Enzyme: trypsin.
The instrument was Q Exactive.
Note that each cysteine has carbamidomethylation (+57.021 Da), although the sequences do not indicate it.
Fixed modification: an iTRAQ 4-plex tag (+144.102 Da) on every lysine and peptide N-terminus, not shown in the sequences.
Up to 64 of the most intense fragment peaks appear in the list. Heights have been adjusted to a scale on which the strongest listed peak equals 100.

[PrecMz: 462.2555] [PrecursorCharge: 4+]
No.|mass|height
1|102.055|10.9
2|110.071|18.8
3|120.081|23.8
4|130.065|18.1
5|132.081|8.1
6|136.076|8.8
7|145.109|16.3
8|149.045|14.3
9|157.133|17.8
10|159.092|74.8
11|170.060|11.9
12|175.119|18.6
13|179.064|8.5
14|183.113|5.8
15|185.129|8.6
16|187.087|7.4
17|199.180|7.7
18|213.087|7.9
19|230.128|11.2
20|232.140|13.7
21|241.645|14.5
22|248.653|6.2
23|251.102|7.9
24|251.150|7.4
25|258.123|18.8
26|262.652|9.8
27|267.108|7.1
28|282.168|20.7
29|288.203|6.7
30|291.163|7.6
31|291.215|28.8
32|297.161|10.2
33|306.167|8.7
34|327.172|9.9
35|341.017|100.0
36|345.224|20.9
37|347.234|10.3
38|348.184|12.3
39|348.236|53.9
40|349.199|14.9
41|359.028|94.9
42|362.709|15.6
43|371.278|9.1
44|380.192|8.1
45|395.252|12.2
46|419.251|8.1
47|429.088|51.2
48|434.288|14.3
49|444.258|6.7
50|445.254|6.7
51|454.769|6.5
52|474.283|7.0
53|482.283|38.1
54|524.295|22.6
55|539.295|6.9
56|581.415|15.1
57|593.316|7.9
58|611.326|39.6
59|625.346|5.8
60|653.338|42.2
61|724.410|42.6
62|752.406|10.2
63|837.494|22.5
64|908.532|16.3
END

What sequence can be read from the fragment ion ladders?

Neutral precursor mass: 1844.993 Da, from m/z 462.2555 at charge 4+.

y ladder from the C-terminus, baseline water + proton = 19.018:
y1 175.119: +156.101 = R
y2 232.140: +57.021 = G
y3 345.224: +113.084 = L/I
y4 482.283: +137.059 = H
y5 611.326: +129.043 = E
y6 724.410: +113.084 = L/I
y7 837.494: +113.084 = L/I
y8 908.532: +71.038 = A
From the last y ion up to MH+: 937.47 = a stretch that the mass alone does not identify

b ions: N-terminus first, starting mass one proton (1.007):
b1 282.168: +281.161 = H with the terminal +144.10
b2 395.252: +113.084 = L/I
b3 524.295: +129.043 = E
b4 653.338: +129.043 = E
b5 752.406: +99.068 = V

Between the cleavages of b 752.406 and y 908.532, by the precursor mass: 186.07 = W

Sequence matched: HLEEVWALLEHLGR (theoretical mass 1845.002 Da). Telling L from I takes more than these masses.

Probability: 99%
Peak labels:
m/z 102.055: Imm-E
m/z 110.071: Imm-H
m/z 145.109: cleaved tag
m/z 157.133: internal-AL-CO
m/z 159.092: Imm-W
m/z 175.119: y1
m/z 185.129: internal-AL
m/z 230.128: internal-WA-CO
m/z 232.140: y2
m/z 241.645: y4++
m/z 251.150: internal-HL
m/z 258.123: internal-WA
m/z 262.652: b3++
m/z 267.108: internal-EH
m/z 282.168: b1
m/z 297.161: y5-H2O++
m/z 306.167: y5++
m/z 327.172: b4++
m/z 345.224: y3
m/z 362.709: y6++
m/z 380.192: internal-LEH
m/z 395.252: b2
m/z 419.251: y7++
m/z 454.769: y8++
m/z 482.283: y4
m/z 524.295: b3
m/z 539.295: y9-NH3++
m/z 593.316: y5-H2O
m/z 611.326: y5
m/z 625.346: a4
m/z 653.338: b4
m/z 724.410: y6
m/z 752.406: b5
m/z 837.494: y7
m/z 908.532: y8